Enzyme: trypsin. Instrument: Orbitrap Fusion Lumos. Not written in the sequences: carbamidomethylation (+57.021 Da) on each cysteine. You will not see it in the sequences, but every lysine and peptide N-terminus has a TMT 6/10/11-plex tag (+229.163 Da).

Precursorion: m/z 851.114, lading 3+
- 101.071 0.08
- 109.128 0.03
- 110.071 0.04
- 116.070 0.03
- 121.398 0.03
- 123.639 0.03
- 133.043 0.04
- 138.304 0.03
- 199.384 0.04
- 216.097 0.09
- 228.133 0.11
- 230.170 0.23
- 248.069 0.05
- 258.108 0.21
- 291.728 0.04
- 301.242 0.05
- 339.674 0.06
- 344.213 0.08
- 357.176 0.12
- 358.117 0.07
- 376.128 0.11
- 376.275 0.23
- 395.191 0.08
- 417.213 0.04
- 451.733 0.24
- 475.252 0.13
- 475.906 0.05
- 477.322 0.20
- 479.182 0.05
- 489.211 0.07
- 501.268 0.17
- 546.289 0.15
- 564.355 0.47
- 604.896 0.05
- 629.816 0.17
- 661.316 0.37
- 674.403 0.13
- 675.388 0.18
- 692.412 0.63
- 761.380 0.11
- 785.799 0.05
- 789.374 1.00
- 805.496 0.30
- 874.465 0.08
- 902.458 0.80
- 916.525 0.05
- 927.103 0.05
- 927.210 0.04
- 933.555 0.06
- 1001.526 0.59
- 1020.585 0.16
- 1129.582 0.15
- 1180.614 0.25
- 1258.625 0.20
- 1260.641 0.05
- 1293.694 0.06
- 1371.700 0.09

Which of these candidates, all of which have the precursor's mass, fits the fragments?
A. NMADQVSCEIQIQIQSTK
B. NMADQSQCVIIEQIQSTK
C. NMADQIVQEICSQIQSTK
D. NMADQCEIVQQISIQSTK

C, NMADQIVQEICSQIQSTK. Ion matches (b and y): 11 for A, 11 for B, 19 for C and 10 for D.

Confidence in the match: 0.99
Assigned peaks:
mz,ion
101.071,immonium Q
133.043,immonium C(cam)
216.097,int. SQ
228.133,int. VQ
230.170,intact tag
248.069,int. CS
258.108,int. QE
344.213,b1
357.176,int. DQI
358.117,int. CSQ-H2O
376.128,int. CSQ
376.275,y1
475.252,b2
477.322,y2
489.211,int. ICSQ
546.289,b3
564.355,y3
661.316,b4
674.403,y4-H2O
675.388,y4-NH3
692.412,y4
761.380,a5
789.374,b5
805.496,y5
874.465,a6
902.458,b6
916.525,y6-NH3
933.555,y6
1001.526,b7
1020.585,y7
1129.582,b8
1180.614,y8
1258.625,b9
1293.694,y9
1371.700,b10